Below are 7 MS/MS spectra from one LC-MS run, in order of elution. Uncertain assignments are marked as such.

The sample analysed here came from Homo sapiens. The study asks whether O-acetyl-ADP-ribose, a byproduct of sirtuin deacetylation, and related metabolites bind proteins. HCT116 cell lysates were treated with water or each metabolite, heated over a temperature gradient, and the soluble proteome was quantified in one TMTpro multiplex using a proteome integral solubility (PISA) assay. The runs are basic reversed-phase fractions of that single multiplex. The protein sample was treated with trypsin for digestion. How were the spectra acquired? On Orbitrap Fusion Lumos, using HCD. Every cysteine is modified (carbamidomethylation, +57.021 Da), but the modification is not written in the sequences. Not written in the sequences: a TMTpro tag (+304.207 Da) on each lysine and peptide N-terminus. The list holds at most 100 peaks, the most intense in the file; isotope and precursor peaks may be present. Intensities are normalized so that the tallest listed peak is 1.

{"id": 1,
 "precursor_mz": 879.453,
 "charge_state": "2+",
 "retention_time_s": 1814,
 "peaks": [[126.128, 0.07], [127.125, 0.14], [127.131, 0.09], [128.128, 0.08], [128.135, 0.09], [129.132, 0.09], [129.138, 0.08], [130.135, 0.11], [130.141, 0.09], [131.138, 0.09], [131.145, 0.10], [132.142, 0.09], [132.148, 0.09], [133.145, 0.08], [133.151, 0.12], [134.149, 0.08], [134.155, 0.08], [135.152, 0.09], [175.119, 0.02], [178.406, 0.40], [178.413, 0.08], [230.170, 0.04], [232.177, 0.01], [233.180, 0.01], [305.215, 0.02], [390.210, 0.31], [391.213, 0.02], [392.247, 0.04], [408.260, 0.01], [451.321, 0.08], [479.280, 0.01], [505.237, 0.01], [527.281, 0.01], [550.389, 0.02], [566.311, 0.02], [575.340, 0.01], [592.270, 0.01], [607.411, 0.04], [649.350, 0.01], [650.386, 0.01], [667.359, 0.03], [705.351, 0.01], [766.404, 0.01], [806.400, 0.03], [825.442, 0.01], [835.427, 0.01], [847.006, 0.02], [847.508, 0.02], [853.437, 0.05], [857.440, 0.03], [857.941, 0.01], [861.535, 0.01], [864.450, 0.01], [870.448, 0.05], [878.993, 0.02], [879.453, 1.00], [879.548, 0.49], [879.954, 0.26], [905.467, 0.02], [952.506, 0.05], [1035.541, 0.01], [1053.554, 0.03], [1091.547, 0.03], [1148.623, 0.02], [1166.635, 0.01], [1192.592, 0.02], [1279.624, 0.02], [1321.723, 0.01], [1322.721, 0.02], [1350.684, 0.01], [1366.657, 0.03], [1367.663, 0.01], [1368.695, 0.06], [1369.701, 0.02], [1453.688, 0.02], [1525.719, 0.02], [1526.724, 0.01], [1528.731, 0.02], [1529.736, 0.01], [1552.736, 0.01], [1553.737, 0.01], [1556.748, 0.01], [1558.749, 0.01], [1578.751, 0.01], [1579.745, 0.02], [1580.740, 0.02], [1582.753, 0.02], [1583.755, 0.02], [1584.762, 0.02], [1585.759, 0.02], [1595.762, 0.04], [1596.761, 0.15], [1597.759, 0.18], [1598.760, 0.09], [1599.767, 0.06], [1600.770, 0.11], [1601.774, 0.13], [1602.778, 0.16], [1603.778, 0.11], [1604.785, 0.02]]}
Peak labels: 175.119 y1 +R | 390.210 y4 +GTG | 505.237 y5 +D | 592.270 y6 +S | 705.351 y7 +L | 806.400 y8 +T | 905.467 y9 +V | 1091.547 y10 +W | 1192.592 y11 +T | 1279.624 y12 +S | 1366.657 y13 +S | 392.247 b1 +S | 479.280 b2 +S | 566.311 b3 +S | 667.359 b4 +T | 853.437 b5 +W | 952.506 b6 +V | 1053.554 b7 +T | 1166.635 b8 +L | 1368.695 b10 +SD | 649.350 b4-H2O | 835.427 b5-H2O | 1035.541 b7-H2O | 1148.623 b8-H2O | 1350.684 b10-H2O | 825.442 a5 | 870.448 parent-H2O++ | 879.453 parent++ | 305.215 tag ion | 126.128 tag reporter | 127.125 tag reporter | 127.131 tag reporter | 128.128 tag reporter | 128.135 tag reporter | 129.132 tag reporter | 129.138 tag reporter | 130.135 tag reporter | 130.141 tag reporter | 131.138 tag reporter | 131.145 tag reporter | 132.142 tag reporter | 132.148 tag reporter | 133.145 tag reporter | 133.151 tag reporter | 134.149 tag reporter | 134.155 tag reporter | 135.152 tag reporter | 391.213 y4 iso1 | 879.954 parent++ iso1 | 1367.663 y13 iso1 | 1369.701 b10 iso1
Leading candidate: SSSTWVTLSDGTGR (high, 99%)
Modified residues: only the fixed ones
Calculated monoisotopic mass: 1756.8916 Da
Protein match: NudC domain-containing protein 1 (NUDCD1, Q96RS6)

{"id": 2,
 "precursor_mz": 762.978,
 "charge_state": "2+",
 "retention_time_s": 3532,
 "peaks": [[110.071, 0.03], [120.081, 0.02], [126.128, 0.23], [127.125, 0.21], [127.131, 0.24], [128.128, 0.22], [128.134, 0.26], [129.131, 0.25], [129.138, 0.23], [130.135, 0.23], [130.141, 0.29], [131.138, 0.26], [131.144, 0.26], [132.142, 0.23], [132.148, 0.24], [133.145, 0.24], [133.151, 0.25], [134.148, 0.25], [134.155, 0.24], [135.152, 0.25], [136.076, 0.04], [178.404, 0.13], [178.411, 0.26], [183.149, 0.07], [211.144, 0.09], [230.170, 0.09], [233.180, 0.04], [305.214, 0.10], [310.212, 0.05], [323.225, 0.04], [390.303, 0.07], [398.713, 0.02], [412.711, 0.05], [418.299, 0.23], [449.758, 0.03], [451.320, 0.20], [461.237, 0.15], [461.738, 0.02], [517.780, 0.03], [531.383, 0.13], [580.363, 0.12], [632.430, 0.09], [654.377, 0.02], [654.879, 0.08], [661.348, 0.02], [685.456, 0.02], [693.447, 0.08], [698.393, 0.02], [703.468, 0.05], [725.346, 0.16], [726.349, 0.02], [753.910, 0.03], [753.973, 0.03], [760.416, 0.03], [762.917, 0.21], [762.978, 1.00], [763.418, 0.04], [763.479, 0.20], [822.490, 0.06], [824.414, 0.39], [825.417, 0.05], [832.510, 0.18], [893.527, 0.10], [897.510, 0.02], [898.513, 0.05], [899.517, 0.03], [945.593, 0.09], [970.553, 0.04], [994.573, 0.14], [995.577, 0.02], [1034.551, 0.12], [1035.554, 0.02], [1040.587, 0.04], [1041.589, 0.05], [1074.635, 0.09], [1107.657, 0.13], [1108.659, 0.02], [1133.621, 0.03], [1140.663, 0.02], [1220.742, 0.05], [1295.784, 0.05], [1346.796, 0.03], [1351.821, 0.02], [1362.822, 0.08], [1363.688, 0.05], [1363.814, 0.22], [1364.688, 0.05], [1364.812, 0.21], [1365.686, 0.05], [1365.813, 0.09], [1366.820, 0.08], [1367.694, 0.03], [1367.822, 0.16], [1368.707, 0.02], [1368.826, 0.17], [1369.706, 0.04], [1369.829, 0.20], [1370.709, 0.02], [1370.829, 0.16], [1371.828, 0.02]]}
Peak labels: 451.320 y1 +K | 580.363 y2 +E | 693.447 y3 +I | 822.490 y4 +E | 893.527 y5 +A | 994.573 y6 +T | 1107.657 y7 +L | 418.299 b1 +L | 531.383 b2 +L | 632.430 b3 +T | 703.468 b4 +A | 832.510 b5 +E | 945.593 b6 +I | 1074.635 b7 +E | 685.456 b4-H2O | 390.303 a1 | 753.973 parent-H2O++ | 762.978 parent++ | 305.214 tag ion | 126.128 tag reporter | 127.125 tag reporter | 127.131 tag reporter | 128.128 tag reporter | 128.134 tag reporter | 129.131 tag reporter | 129.138 tag reporter | 130.135 tag reporter | 130.141 tag reporter | 131.138 tag reporter | 131.144 tag reporter | 132.142 tag reporter | 132.148 tag reporter | 133.145 tag reporter | 133.151 tag reporter | 134.148 tag reporter | 134.155 tag reporter | 135.152 tag reporter | 763.479 parent++ iso1 | 995.577 y6 iso1 | 1108.659 y7 iso1
Leading candidate: LLTAEIEK (high, 99%)
Modified residues: only the fixed ones
Calculated monoisotopic mass: 1523.9420 Da
Protein match: KH domain-containing, RNA-binding, signal transduction-associated protein 1 (KHDRBS1, Q07666)

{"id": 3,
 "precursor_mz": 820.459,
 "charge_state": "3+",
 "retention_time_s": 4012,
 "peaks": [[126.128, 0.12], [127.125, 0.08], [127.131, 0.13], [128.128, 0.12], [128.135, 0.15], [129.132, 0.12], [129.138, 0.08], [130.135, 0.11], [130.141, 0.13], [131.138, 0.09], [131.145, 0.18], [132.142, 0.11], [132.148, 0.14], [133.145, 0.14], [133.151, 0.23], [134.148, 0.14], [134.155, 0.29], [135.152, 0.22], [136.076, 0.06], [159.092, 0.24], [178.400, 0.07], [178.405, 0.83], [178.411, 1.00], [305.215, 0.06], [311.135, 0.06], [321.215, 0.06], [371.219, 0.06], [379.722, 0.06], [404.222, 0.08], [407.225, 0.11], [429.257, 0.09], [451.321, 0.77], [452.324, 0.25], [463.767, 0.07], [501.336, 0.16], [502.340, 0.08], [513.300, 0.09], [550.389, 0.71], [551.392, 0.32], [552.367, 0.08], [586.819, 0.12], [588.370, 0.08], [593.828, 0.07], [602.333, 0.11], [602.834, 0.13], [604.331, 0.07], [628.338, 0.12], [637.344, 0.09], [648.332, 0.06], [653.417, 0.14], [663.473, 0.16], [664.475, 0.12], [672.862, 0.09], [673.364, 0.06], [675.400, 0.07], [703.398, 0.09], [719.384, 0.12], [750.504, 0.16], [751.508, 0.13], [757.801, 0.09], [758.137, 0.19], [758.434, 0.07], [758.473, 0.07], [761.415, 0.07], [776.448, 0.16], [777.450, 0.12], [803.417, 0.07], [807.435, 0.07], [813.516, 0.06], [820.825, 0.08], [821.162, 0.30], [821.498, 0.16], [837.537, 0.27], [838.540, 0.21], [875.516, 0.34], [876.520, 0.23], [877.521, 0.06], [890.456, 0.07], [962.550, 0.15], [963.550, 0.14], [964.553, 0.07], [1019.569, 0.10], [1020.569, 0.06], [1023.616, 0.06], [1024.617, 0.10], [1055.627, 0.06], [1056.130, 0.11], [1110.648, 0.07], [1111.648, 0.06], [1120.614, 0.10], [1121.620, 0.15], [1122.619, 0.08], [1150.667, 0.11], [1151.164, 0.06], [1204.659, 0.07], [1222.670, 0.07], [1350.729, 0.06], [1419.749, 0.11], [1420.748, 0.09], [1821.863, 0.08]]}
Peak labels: 451.321 y1 +K | 550.389 y2 +V | 663.473 y3 +L | 750.504 y4 +S | 837.537 y5 +S | 1023.616 y6 +W | 1110.648 y7 +S | 501.336 b2 +PV | 588.370 b3 +S | 675.400 b4 +S | 776.448 b5 +T | 875.516 b6 +V | 962.550 b7 +S | 1019.569 b8 +G | 1120.614 b9 +T | 758.434 b5-H2O | 159.092 Imm-W | 305.215 tag ion | 126.128 tag reporter | 127.125 tag reporter | 127.131 tag reporter | 128.128 tag reporter | 128.135 tag reporter | 129.132 tag reporter | 129.138 tag reporter | 130.135 tag reporter | 130.141 tag reporter | 131.138 tag reporter | 131.145 tag reporter | 132.142 tag reporter | 132.148 tag reporter | 133.145 tag reporter | 133.151 tag reporter | 134.148 tag reporter | 134.155 tag reporter | 135.152 tag reporter | 452.324 y1 iso1 | 502.340 b2 iso1 | 551.392 y2 iso1 | 664.475 y3 iso1 | 751.508 y4 iso1 | 777.450 b5 iso1 | 838.540 y5 iso1 | 876.520 b6 iso1 | 877.521 b6 iso2 | 963.550 b7 iso1 | 964.553 b7 iso2 | 1020.569 b8 iso1 | 1111.648 y7 iso1
Leading candidate: PVSSTVSGTTQSWSSLVK (high, 99%)
Modified residues: only the fixed ones
Calculated monoisotopic mass: 2458.3564 Da
Protein match: E3 ubiquitin-protein ligase HECTD1 (HECTD1, Q9ULT8)

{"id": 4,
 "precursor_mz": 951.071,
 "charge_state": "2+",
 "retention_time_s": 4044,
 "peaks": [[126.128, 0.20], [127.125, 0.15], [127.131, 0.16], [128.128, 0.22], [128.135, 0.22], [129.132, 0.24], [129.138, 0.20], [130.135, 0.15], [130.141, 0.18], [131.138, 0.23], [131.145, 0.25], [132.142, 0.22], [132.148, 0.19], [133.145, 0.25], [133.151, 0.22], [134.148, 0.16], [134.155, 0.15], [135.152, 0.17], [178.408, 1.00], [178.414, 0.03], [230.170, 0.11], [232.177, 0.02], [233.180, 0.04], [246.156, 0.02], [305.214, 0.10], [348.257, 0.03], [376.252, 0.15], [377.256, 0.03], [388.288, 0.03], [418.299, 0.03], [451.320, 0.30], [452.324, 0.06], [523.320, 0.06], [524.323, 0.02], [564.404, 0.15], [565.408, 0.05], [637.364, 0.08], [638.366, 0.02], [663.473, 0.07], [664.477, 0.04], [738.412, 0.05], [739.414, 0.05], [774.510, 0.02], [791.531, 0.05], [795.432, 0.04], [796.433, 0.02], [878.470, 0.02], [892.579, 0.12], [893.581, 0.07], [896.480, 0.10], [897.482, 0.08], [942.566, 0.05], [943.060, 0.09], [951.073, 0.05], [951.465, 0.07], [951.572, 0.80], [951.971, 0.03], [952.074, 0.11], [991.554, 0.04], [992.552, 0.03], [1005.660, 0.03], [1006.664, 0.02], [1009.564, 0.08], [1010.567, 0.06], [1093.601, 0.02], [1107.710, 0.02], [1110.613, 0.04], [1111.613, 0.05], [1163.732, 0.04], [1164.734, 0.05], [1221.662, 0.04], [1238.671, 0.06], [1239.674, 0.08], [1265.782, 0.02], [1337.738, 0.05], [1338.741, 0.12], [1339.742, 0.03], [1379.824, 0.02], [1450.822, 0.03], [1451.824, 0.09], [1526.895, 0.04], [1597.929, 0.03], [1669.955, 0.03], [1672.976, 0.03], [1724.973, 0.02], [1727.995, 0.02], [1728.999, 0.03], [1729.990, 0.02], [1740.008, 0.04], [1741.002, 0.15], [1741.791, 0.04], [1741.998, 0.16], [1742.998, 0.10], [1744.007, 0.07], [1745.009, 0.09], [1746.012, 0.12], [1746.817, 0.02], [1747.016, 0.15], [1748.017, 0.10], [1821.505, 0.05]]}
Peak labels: 451.320 y1 +K | 564.404 y2 +I | 663.473 y3 +V | 791.531 y4 +Q | 892.579 y5 +T | 1005.660 y6 +I | 1163.732 y8 +GT | 376.252 b1 +A | 523.320 b2 +F | 637.364 b3 +N | 738.412 b4 +T | 795.432 b5 +G | 896.480 b6 +T | 1009.564 b7 +I | 1110.613 b8 +T | 1238.671 b9 +Q | 1337.738 b10 +V | 1450.822 b11 +I | 774.510 y4-NH3 | 878.470 b6-H2O | 991.554 b7-H2O | 348.257 a1 | 942.566 parent-NH3++ | 951.073 parent++ | 305.214 tag ion | 126.128 tag reporter | 127.125 tag reporter | 127.131 tag reporter | 128.128 tag reporter | 128.135 tag reporter | 129.132 tag reporter | 129.138 tag reporter | 130.135 tag reporter | 130.141 tag reporter | 131.138 tag reporter | 131.145 tag reporter | 132.142 tag reporter | 132.148 tag reporter | 133.145 tag reporter | 133.151 tag reporter | 134.148 tag reporter | 134.155 tag reporter | 135.152 tag reporter | 377.256 b1 iso1 | 452.324 y1 iso1 | 524.323 b2 iso1 | 565.408 y2 iso1 | 638.366 b3 iso1 | 664.477 y3 iso1 | 796.433 b5 iso1 | 893.581 y5 iso1 | 897.482 b6 iso1 | 943.060 parent-NH3++ iso1 | 992.552 b7-H2O iso1 | 1006.664 y6 iso1 | 1010.567 b7 iso1 | 1164.734 y8 iso1 | 1239.674 b9 iso1
Leading candidate: AFNTGTITQVIK (high, 99%)
Modified residues: only the fixed ones
Calculated monoisotopic mass: 1900.1279 Da
Protein match: AP-1 complex subunit gamma-1 (AP1G1, O43747)

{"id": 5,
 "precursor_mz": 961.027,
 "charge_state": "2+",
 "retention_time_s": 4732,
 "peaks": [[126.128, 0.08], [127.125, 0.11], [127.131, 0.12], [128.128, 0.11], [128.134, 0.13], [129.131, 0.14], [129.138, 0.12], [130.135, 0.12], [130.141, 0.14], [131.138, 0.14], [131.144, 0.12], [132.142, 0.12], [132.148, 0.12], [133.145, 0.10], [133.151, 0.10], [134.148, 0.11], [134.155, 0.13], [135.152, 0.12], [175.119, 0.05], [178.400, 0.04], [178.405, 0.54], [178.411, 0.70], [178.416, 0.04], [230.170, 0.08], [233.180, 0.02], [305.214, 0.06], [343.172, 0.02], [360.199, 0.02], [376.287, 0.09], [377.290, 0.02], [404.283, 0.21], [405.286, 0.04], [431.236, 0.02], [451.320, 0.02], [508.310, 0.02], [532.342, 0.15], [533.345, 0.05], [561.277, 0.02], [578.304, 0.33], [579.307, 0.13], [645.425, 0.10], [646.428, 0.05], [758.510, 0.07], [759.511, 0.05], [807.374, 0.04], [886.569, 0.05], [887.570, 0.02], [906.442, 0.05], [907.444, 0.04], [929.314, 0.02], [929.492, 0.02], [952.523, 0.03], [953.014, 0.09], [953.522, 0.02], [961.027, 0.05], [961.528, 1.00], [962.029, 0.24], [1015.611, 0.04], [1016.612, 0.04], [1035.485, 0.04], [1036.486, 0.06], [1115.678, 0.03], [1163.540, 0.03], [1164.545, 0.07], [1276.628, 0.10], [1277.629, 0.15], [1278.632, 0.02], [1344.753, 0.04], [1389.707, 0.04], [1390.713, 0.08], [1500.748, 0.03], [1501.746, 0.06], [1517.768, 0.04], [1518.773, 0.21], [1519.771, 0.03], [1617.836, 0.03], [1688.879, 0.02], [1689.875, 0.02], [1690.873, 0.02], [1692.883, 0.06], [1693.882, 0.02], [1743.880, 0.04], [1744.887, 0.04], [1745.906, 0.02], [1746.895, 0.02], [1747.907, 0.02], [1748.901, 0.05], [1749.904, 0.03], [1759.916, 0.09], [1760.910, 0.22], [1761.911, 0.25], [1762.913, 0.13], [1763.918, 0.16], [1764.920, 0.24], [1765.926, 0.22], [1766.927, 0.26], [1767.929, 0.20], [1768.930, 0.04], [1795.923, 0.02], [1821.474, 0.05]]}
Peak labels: 175.119 y1 +R | 360.199 y3 +GQ | 431.236 y4 +A | 578.304 y5 +F | 807.374 y7 +ND | 906.442 y8 +V | 1035.485 y9 +E | 1163.540 y10 +Q | 1276.628 y11 +L | 1389.707 y12 +I | 1517.768 y13 +Q | 404.283 b1 +V | 532.342 b2 +Q | 645.425 b3 +I | 758.510 b4 +L | 886.569 b5 +Q | 1015.611 b6 +E | 343.172 y3-NH3 | 561.277 y5-NH3 | 1500.748 y13-NH3 | 376.287 a1 | 961.027 parent++ | 305.214 tag ion | 126.128 tag reporter | 127.125 tag reporter | 127.131 tag reporter | 128.128 tag reporter | 128.134 tag reporter | 129.131 tag reporter | 129.138 tag reporter | 130.135 tag reporter | 130.141 tag reporter | 131.138 tag reporter | 131.144 tag reporter | 132.142 tag reporter | 132.148 tag reporter | 133.145 tag reporter | 133.151 tag reporter | 134.148 tag reporter | 134.155 tag reporter | 135.152 tag reporter | 377.290 a1 iso1 | 405.286 b1 iso1 | 533.345 b2 iso1 | 579.307 y5 iso1 | 646.428 b3 iso1 | 759.511 b4 iso1 | 887.570 b5 iso1 | 907.444 y8 iso1 | 1016.612 b6 iso1 | 1277.629 y11 iso1 | 1278.632 y11 iso2 | 1501.746 y13-NH3 iso1
Leading candidate: VQILQEVNDFAGQR (high, 99%)
Modified residues: only the fixed ones
Calculated monoisotopic mass: 1920.0390 Da
Protein match: Cdc42-interacting protein 4 (TRIP10, Q15642)

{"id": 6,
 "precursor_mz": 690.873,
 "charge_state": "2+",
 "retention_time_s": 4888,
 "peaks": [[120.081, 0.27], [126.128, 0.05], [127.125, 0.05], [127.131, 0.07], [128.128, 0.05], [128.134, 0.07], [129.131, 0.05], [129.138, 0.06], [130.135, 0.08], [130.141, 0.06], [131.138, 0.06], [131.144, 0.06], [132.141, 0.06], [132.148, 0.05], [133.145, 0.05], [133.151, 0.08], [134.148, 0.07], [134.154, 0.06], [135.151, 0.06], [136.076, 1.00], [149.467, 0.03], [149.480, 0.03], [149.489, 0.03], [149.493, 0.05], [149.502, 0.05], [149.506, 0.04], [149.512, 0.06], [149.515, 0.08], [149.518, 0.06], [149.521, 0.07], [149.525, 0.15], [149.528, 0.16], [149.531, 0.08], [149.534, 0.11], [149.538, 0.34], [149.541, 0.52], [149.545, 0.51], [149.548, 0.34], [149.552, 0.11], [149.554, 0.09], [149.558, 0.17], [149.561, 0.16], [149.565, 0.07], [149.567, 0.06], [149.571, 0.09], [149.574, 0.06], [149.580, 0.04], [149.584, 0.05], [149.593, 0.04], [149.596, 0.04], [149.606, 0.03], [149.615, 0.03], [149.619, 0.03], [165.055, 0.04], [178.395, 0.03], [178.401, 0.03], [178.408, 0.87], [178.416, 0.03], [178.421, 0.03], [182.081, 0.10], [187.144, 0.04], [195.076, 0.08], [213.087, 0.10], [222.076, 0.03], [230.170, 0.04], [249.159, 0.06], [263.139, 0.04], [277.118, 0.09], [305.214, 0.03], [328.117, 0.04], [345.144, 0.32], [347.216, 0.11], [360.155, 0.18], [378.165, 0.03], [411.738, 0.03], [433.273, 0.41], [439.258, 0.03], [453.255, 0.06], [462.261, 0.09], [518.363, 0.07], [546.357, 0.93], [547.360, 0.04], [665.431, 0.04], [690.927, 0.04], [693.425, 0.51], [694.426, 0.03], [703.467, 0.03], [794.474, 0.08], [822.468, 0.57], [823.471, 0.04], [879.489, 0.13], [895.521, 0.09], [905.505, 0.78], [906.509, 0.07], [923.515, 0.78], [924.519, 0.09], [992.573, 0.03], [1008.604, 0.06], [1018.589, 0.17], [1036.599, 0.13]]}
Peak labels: 182.081 y1 +Y | 345.144 y2 +Y | 433.273 b1 +Q | 546.357 b2 +I | 693.425 b3 +F | 822.468 b4 +E | 923.515 b5 +T | 1036.599 b6 +I | 905.505 b5-H2O | 1018.589 b6-H2O | 518.363 a2 | 665.431 a3 | 794.474 a4 | 895.521 a5 | 1008.604 a6 | 277.118 internal FE | 360.155 internal FET-H2O | 378.165 internal FET | 120.081 Imm-F | 136.076 Imm-Y | 305.214 tag ion | 126.128 tag reporter | 127.125 tag reporter | 127.131 tag reporter | 128.128 tag reporter | 128.134 tag reporter | 129.131 tag reporter | 129.138 tag reporter | 130.135 tag reporter | 130.141 tag reporter | 131.138 tag reporter | 131.144 tag reporter | 132.141 tag reporter | 132.148 tag reporter | 133.145 tag reporter | 133.151 tag reporter | 134.148 tag reporter | 134.154 tag reporter | 135.151 tag reporter | 547.360 b2 iso1 | 694.426 b3 iso1 | 823.471 b4 iso1 | 906.509 b5-H2O iso1 | 924.519 b5 iso1
Leading candidate: QIFETIYY (high, 99%)
Modified residues: only the fixed ones
Calculated monoisotopic mass: 1379.7298 Da
Protein match: Ribonucleoside-diphosphate reductase large subunit (RRM1, P23921)

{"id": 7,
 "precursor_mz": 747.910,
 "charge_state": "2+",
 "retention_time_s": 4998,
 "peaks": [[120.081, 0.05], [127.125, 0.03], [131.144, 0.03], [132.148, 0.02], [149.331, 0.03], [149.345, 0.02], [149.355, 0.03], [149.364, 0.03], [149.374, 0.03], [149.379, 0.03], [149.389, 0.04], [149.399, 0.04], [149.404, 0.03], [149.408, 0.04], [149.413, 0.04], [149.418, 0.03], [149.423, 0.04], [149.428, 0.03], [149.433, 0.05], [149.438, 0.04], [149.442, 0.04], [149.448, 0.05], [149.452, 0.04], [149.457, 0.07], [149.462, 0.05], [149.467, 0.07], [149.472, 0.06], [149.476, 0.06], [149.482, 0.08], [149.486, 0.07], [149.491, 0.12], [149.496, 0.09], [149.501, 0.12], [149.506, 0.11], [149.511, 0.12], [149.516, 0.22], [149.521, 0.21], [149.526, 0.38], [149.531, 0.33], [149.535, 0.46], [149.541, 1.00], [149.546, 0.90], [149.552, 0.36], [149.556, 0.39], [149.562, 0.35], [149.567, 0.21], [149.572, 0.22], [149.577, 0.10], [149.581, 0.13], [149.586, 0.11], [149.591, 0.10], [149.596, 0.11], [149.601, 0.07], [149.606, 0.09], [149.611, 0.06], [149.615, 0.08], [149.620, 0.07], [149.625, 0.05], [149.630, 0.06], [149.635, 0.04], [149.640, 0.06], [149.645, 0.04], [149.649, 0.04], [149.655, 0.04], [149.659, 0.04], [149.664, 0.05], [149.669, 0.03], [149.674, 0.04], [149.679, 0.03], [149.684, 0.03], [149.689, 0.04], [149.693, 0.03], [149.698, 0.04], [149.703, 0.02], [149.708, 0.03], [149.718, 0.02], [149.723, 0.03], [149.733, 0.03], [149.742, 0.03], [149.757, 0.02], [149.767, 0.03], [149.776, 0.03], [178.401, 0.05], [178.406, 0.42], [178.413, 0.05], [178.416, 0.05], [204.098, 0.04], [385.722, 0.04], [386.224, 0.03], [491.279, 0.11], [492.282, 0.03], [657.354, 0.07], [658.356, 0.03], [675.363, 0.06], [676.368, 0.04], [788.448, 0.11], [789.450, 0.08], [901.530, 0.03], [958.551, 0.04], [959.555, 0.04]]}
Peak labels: 204.098 y2 +NA | 491.279 b2 +AD | 675.363 b4 +PS | 788.448 b5 +L | 901.530 b6 +L | 958.551 b7 +G | 657.354 b4-H2O | 120.081 Imm-F | 127.125 tag reporter | 131.144 tag reporter | 132.148 tag reporter | 492.282 b2 iso1 | 658.356 b4-H2O iso1 | 676.368 b4 iso1 | 789.450 b5 iso1 | 959.555 b7 iso1
Leading candidate: ADPSLLGFSVNA (very low, 35%)